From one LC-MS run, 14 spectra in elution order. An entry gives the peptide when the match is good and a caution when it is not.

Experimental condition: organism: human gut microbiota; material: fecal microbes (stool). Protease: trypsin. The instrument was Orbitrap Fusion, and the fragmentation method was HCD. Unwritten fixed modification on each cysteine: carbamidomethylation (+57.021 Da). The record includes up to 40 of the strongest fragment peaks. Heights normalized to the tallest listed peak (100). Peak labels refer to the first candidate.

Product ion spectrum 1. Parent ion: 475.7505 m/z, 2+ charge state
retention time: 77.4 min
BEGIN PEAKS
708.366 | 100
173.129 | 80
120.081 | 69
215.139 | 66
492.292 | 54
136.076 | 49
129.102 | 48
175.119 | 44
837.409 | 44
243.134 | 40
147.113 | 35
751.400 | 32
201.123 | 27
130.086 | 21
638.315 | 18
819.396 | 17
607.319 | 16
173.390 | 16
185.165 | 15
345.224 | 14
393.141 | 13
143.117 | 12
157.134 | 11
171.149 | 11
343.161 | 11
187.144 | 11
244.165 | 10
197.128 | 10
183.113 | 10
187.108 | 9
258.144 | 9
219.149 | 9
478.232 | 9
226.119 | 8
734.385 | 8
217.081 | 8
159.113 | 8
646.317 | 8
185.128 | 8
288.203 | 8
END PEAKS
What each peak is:
120.081: imm. F
175.119: y1
215.139: a2
217.081: int TD
243.134: b2
288.203: y2
345.224: y3
492.292: y4
607.319: y5
708.366: y6
819.396: y7-H2O
837.409: y7
Possible sequences:
1. IETDFGLR | 99%
Intensity explained: 48%
Measured neutral mass: 949.486 Da
Termini: one end was not made by the enzyme

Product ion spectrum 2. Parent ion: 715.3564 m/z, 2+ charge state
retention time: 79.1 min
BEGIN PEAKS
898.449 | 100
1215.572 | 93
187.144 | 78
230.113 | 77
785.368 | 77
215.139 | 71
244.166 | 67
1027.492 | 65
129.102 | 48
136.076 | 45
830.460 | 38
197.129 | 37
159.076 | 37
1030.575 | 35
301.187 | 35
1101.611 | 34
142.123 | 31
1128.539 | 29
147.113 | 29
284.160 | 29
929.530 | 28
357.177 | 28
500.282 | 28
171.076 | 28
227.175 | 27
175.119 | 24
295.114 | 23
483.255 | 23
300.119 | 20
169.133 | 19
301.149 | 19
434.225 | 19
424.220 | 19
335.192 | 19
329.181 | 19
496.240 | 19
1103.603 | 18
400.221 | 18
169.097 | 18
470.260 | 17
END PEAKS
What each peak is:
129.102: y1-H2O
136.076: imm. Y
147.113: y1
159.076: int AS
187.144: a2
197.129: b2-H2O
215.139: b2
284.160: b3-H2O
335.192: y3
785.368: y7
898.449: y8
1027.492: y9
1128.539: y10
1215.572: y11
Possible sequences:
1. LTSTELS[Formyl]TYASTK | 25%
2. LTSTELSTYAS[Formyl]TK | 20%
3. LTSTELST[Formyl]YASTK | 15%
4. LTSTELSTYAST[Formyl]K | 15%
Measured neutral mass: 1428.698 Da

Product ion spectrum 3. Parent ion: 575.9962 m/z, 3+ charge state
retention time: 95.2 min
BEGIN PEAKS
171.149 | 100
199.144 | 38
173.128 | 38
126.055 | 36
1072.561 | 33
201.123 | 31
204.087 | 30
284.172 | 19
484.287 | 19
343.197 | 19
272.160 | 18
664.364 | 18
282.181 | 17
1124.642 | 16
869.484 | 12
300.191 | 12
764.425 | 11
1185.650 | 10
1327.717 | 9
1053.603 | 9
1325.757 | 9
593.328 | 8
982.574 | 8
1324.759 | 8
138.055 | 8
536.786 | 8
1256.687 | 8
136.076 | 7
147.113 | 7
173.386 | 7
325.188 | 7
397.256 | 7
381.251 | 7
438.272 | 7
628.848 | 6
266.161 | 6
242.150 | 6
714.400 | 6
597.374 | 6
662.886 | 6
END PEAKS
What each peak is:
147.113: y1
171.149: a2
173.128: int VT-CO
199.144: b2
201.123: int VT
242.150: int VAA
266.161: y2-H2O
272.160: int TVA
282.181: b3-H2O
284.172: y2
300.191: b3
343.197: int TVAA
381.251: b4-H2O
397.256: y3
484.287: y4
536.786: y8++
593.328: y9++
597.374: y5
628.848: y10++
664.364: y11++
764.425: y13++
1072.561: y8
1185.650: y9
1256.687: y10
1327.717: y11
Possible sequences:
1. VVTVAALGTN[HexNAc]ISIHK | 70%
2. VVTVAALGT[HexNAc]NISIHK | 20%
Measured neutral mass: 1724.967 Da

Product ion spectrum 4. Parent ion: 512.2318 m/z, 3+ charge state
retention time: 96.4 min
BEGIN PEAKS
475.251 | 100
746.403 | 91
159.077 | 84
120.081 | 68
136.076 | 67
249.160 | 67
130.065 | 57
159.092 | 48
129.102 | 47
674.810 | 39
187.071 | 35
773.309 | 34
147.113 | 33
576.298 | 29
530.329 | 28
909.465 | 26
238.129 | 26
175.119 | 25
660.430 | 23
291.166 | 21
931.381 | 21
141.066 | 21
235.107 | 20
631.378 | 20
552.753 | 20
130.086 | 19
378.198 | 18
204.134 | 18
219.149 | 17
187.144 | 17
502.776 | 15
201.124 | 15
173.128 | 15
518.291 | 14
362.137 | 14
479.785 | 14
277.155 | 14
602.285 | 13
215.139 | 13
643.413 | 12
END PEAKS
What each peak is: no ion series assigned
Possible sequences: no confident match
Measured neutral mass: 1533.674 Da

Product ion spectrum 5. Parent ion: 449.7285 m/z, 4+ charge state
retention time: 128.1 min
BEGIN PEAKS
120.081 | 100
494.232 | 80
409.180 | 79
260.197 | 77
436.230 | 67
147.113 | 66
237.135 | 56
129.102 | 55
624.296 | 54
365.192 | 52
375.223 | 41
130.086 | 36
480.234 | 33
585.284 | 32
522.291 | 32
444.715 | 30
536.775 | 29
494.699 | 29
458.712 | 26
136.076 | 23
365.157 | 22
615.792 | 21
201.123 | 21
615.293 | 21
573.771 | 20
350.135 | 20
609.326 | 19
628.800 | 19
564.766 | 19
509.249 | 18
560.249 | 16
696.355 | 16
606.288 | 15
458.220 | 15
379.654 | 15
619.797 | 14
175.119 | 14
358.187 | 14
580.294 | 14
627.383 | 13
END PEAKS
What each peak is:
120.081: imm. F
129.102: y1-H2O
130.086: y1-NH3
147.113: y1
201.123: int IS
237.135: b2
260.197: y2
350.135: int SFD
365.192: b3
375.223: y3
409.180: b7++
436.230: b4
458.712: b8++
494.232: b9++
522.291: y4
564.766: y10-H2O++
573.771: y10++
585.284: b11-H2O++
609.326: y5
615.293: y11-H2O++
615.792: y11-H2O++ 13C
624.296: y11++
628.800: b12-H2O++
696.355: y6
Possible sequences:
1. VHQALTEVAISSFDIK with a calcium ion in place of two protons (+37.947 Da); the site is not settled | 90%
Measured neutral mass: 1794.885 Da

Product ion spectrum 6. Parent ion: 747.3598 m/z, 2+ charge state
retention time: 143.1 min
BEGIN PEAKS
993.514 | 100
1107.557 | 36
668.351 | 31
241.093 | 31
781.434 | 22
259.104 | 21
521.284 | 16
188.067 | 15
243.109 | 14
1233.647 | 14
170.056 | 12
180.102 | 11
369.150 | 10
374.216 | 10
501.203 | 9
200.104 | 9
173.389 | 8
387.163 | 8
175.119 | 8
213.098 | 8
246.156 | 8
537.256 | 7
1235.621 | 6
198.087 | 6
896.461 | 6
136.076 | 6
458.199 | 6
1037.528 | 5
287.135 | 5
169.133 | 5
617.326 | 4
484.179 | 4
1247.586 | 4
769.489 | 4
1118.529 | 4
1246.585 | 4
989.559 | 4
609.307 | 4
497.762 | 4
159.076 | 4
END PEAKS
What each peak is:
159.076: int SA
170.056: b2-H2O
175.119: y1
188.067: b2
200.104: int AQ
241.093: b3-H2O
243.109: int QN
246.156: y2
259.104: b3
287.135: int SAQ
369.150: b4-H2O
374.216: y3
387.163: b4
484.179: b5-NH3
501.203: b5
521.284: y4
609.307: y10-H2O++
668.351: y5
781.434: y6
896.461: y7
993.514: y8
1107.557: y9
1235.621: y10
Possible sequences:
1. [Carbamyl]-GSAQNPDIFFQAR | 75%
Measured neutral mass: 1492.705 Da

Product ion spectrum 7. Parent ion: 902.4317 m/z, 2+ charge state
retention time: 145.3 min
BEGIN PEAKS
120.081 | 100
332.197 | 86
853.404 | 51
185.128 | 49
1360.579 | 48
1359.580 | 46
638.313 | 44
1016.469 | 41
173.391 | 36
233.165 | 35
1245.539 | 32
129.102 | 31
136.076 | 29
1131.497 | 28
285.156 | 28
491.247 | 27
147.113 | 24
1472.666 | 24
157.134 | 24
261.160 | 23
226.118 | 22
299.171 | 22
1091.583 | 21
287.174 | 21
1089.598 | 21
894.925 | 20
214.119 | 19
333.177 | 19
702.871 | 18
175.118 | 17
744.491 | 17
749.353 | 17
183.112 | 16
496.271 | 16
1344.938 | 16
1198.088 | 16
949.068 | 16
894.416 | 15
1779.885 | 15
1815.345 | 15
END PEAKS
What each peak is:
120.081: imm. F
129.102: y1-H2O
136.076: imm. Y
147.113: y1
157.134: a2
185.128: b2
233.165: int FL-CO
261.160: int FL
332.197: b3
333.177: y3
491.247: y5
638.313: y6
749.353: y7-NH3
853.404: y8
1016.469: y9
1131.497: y10
1245.539: y11
1359.580: y12
1360.579: y12 13C
1472.666: y13
Possible sequences:
1. LAFLNNDYSQFGTGT[Formyl]K | 85%
Intensity explained: 67%
Measured neutral mass: 1802.849 Da

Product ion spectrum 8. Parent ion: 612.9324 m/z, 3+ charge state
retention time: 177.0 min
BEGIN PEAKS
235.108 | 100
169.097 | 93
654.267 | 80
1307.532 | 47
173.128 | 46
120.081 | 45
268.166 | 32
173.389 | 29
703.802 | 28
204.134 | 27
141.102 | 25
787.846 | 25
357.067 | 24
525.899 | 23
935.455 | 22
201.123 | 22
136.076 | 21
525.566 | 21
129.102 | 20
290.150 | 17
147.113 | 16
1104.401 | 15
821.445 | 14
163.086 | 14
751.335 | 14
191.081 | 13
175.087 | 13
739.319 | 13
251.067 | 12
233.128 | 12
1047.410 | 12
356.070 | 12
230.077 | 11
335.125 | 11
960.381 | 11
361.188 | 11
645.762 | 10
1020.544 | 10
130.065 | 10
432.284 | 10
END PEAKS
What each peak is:
120.081: imm. F
129.102: y1-H2O
136.076: imm. Y
141.102: int PA-CO
147.113: y1
169.097: int PA
204.134: y2
230.077: int ND
235.108: a2
268.166: int PAV
525.566: y14+++
525.899: y14+++ 13C
654.267: y11++
703.802: y12++
739.319: y13++
787.846: y14++
960.381: y8
1047.410: y9
1307.532: y11
Possible sequences:
1. DFPAVPYSGWDFNDGK, carrying a sodium ion in place of a proton (+21.982 Da) at an undetermined site | 90%
Measured neutral mass: 1835.775 Da

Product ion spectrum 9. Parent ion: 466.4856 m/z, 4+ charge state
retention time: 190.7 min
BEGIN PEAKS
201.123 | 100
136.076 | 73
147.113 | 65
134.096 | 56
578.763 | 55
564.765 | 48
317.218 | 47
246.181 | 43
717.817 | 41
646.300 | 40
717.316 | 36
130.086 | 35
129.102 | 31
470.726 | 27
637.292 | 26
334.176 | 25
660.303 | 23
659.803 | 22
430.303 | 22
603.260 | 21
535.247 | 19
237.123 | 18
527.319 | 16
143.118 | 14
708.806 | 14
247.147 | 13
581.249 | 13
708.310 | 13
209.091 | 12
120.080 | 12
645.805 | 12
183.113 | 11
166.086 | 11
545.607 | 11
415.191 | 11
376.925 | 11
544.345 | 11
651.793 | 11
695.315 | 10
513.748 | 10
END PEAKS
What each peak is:
129.102: y1-H2O
130.086: y1-NH3
136.076: imm. Y
147.113: y1
201.123: a2
246.181: y2
317.218: y3
430.303: y4
513.748: y9-H2O++
527.319: y5-NH3
544.345: y5
Possible sequences:
1. DLTYQVVLGEYNLAVK and a calcium ion in place of two protons (+37.947 Da), position not fixed by the fragments | 40%
Measured neutral mass: 1861.913 Da

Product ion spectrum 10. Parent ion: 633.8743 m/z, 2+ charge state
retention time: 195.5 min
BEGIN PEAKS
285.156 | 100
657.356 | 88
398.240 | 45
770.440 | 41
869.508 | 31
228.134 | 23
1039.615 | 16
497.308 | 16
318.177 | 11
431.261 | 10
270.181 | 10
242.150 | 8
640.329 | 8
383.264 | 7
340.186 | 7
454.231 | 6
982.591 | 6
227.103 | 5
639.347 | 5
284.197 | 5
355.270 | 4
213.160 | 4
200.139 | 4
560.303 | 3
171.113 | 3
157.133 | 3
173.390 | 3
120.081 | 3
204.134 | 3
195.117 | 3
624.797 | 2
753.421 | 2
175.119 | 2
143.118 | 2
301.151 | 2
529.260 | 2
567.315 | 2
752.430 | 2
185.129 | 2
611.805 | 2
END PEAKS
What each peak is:
143.118: int IG-CO
171.113: int IG
200.139: a2
204.134: y2
213.160: int LV
227.103: int PE
228.134: b2
270.181: int GLV
284.197: int IGL
285.156: b3
301.151: y3-NH3
318.177: y3
340.186: int IPE
383.264: int IGLV
398.240: b4
431.261: y4
454.231: int PELN
497.308: b5
560.303: y5
639.347: y6-H2O
640.329: y6-NH3
657.356: y6
752.430: y7-H2O
770.440: y7
869.508: y8
982.591: y9
1039.615: y10
Possible sequences:
1. [Carbamyl]-AIGLVIPELNGK | 90%
Intensity explained: 92%
Measured neutral mass: 1265.734 Da

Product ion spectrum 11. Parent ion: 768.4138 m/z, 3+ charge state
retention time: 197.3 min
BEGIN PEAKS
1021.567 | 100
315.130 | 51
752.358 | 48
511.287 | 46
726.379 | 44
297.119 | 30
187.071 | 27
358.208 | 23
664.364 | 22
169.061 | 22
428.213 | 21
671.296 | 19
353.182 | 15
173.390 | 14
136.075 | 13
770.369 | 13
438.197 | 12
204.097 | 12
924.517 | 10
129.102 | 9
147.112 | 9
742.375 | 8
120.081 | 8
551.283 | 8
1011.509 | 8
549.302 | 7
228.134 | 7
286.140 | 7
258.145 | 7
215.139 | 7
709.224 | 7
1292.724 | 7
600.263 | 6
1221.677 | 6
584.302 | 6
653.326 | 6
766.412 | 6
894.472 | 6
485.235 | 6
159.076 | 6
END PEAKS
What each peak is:
129.102: y1-H2O
147.112: y1
159.076: a2
169.061: b2-H2O
187.071: b2
228.134: int VQ
286.140: int LGD
297.119: b3-H2O
315.130: b3
358.208: y3
428.213: b4
438.197: int PPAGD
485.235: b5
511.287: y10++
551.283: int PPAGDI
600.263: b6
671.296: b7
742.375: a8
752.358: b8-H2O
770.369: b8
924.517: y9
1011.509: b10
1021.567: y10
1221.677: y12
1292.724: y13
Possible sequences:
1. [Formyl]-SAQLGDAVQLASLPPAGDILPNK | 55%
2. S[Formyl]AQLGDAVQLASLPPAGDILPNK | 30%
Measured neutral mass: 2302.220 Da

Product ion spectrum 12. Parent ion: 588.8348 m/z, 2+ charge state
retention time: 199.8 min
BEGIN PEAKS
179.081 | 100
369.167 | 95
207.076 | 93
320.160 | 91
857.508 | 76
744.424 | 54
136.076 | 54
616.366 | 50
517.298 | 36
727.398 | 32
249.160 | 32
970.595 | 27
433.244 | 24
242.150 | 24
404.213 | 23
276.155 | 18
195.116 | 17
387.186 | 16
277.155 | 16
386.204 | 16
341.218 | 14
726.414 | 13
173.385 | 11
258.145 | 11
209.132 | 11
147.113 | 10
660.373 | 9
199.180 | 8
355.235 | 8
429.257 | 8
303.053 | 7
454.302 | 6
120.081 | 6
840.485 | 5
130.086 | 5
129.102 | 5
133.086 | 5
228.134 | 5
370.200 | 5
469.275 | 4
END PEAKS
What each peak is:
129.102: y1-H2O
130.086: y1-NH3
136.076: imm. Y
147.113: y1
179.081: a1
207.076: b1
228.134: int QV
242.150: int LQ
258.145: y2-H2O
276.155: y2
320.160: b2
341.218: int LQV
355.235: int LLQ
386.204: y3-H2O
387.186: y3-NH3
404.213: y3
429.257: y7++
433.244: b3
454.302: int LLQV
469.275: int QVLQ
517.298: y4
616.366: y5
660.373: b5
726.414: y6-H2O
727.398: y6-NH3
744.424: y6
840.485: y7-NH3
857.508: y7
970.595: y8
Possible sequences:
1. [Carbamyl]-YLLQVLQEK | 90%
Intensity explained: 80%
Measured neutral mass: 1175.655 Da

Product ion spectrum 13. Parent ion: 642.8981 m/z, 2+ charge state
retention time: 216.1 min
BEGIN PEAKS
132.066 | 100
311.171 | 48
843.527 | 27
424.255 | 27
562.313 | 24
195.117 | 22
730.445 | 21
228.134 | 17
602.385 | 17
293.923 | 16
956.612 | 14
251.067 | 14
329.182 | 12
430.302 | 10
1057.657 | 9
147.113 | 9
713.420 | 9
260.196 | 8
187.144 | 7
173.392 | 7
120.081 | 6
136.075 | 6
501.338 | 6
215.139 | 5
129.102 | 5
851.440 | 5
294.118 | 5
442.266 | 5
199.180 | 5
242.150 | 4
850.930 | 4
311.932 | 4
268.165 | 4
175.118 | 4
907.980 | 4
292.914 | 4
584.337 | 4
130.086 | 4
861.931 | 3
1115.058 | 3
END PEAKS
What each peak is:
129.102: y1-H2O
130.086: y1-NH3
147.113: y1
187.144: int LT-CO
215.139: int LT
228.134: b2
242.150: int LQ
260.196: y2
311.171: b3-H2O
329.182: b3
424.255: b4-H2O
430.302: y4
442.266: b4
501.338: y5
602.385: y6
713.420: y7-NH3
730.445: y7
843.527: y8
956.612: y9
1057.657: y10
Possible sequences:
1. [Carbamyl]-ALTLLQTAGLLK | 85%
Intensity explained: 52%
Measured neutral mass: 1283.782 Da

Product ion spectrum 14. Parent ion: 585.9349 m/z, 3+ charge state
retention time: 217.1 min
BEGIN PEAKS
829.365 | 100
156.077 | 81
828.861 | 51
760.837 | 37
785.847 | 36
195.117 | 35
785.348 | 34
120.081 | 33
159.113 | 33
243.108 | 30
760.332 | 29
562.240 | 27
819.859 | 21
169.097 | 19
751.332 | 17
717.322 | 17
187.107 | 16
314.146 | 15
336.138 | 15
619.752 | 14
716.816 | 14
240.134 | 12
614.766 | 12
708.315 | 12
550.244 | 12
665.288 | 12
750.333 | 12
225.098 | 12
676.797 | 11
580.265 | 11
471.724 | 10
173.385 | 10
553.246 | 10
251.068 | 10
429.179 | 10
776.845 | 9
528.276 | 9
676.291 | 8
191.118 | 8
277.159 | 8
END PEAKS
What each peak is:
120.081: imm. F
156.077: y1
159.113: a2
169.097: b2-H2O
187.107: b2
225.098: y2-H2O
240.134: b3-H2O
243.108: y2
314.146: y3
528.276: y5
562.240: y9++
619.752: y10++
676.291: y11++
676.797: y11++ 13C
785.348: y13++
785.847: y13++ 13C
819.859: y14-H2O++
828.861: y14++
829.365: y14++ 13C
Possible sequences:
1. VSAFIDWIEETIASH and a calcium ion in place of two protons (+37.947 Da), position not fixed by the fragments | 90%
Measured neutral mass: 1754.783 Da